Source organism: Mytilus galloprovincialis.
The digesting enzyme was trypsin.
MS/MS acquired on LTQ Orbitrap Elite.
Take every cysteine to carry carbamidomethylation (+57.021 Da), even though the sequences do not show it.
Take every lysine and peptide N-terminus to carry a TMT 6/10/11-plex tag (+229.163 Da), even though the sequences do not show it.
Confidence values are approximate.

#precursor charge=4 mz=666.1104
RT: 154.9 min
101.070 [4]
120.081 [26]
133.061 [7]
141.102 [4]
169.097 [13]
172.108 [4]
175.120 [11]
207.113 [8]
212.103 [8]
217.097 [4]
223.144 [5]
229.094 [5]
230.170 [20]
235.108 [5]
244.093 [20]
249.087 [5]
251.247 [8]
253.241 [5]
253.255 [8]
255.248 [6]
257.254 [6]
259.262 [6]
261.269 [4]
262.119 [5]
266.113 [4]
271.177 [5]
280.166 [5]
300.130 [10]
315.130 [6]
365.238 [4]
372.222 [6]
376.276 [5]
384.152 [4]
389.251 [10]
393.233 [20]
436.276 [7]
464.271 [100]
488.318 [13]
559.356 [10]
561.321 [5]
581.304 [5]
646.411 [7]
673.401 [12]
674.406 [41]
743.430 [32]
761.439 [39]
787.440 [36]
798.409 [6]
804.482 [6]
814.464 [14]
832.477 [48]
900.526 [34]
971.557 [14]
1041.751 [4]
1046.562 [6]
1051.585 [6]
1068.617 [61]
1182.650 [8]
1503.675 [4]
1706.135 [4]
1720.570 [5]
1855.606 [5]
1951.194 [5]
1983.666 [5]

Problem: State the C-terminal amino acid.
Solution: R = arginine.

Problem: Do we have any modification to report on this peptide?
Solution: No, none.

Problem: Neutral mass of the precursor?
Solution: 2660.412 Da; that is (m/z − 1.00728) times 4.

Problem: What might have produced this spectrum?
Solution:
#1 YAPISAVDQASFNPALNNAVTLR: 0.99

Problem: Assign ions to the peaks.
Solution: 175.12 = y1, 389.25 = y3, 488.32 = y4, 559.36 = y5, 673.40 = y6, 787.44 = y7, 900.53 = y8, 971.56 = y9, 1068.62 = y10, 1182.65 = y11, 393.23 = b1, 464.27 = b2, 561.32 = b3, 674.41 = b4, 761.44 = b5, 832.48 = b6, 1046.56 = b8, 271.18 = y2-NH3, 372.22 = y3-NH3, 1051.59 = y10-NH3, 743.43 = b5-H2O, 814.46 = b6-H2O, 365.24 = a1, 436.28 = a2, 646.41 = a4, 804.48 = a6, 141.10 = int(AP-CO), 169.10 = int(AP), 207.11 = int(SF-CO), 212.10 = int(NP), 217.10 = int(SF-H2O), 229.09 = int(NN), 235.11 = int(SF), 244.09 = int(DQ), 262.12 = int(FN), 300.13 = int(NNA), 315.13 = int(DQA), 581.30 = int(PALNNA), 101.07 = imm. Q, 120.08 = imm. F, 230.17 = cleaved tag

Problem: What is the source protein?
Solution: Hemicentin (MGAL_10B047027, A0A8B6FU41), residues 2531 to 2553.

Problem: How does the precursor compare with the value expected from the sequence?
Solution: Theoretical m/z 666.1104; mass error 0.0 ppm.